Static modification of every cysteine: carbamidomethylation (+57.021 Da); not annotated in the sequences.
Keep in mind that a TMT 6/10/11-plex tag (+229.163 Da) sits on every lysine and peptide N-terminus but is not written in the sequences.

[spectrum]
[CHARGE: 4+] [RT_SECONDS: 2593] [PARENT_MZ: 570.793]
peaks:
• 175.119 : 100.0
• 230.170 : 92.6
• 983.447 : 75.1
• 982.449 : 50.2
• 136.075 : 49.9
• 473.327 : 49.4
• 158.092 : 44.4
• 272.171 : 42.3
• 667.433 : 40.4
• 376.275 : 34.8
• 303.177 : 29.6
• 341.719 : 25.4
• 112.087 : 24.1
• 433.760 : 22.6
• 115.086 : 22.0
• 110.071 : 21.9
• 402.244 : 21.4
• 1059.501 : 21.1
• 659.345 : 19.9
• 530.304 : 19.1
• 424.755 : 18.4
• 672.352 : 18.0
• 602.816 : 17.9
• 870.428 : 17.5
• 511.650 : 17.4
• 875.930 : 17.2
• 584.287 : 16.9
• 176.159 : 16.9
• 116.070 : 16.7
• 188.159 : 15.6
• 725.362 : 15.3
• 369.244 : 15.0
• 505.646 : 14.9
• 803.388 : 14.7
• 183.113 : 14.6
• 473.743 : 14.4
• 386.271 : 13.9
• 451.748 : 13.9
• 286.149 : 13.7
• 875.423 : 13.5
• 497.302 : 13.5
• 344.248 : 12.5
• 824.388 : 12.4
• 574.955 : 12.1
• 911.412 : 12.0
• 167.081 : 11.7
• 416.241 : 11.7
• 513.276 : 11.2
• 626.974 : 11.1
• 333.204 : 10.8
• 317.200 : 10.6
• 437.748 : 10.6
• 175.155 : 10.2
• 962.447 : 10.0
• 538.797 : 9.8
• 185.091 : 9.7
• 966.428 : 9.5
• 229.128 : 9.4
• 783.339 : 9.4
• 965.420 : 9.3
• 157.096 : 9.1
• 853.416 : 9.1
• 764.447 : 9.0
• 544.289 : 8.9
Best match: RQTEGTYRPSSEEQVGAR
Probability correct: 99%
Mods: only the fixed ones
Molecular formula: C91[13C]4H155N30[15N]O34
Monoisotopic mass: 2279.1457 Da
Backbone bonds with an ion: 10 of 17
Neutral mass: 2279.143 Da
Fragment ions: 112.087 imm. R-NH3, 136.075 imm. Y, 158.092 y1-NH3, 175.119 y1, 229.128 y2-NH3, 230.170 cleaved tag, 286.149 y3-NH3, 303.177 y3, 386.271 b1, 402.244 y4, 451.748 b6++, 497.302 b2-NH3, 513.276 y5-NH3, 530.304 y5, 584.287 b13+++, 602.816 b8-NH3++, 626.974 b14+++, 659.345 y6, 824.388 y15-H2O++, 875.423 y8, 875.930 b13++, 962.447 y9, 1059.501 y10

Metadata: In terms of species, the sample is from Homo sapiens. Sample conditions: strain: KKU-213; material: biliary tract cancer cells; extract: whole proteome. The digest was prepared with trypsin. Measured on Q Exactive.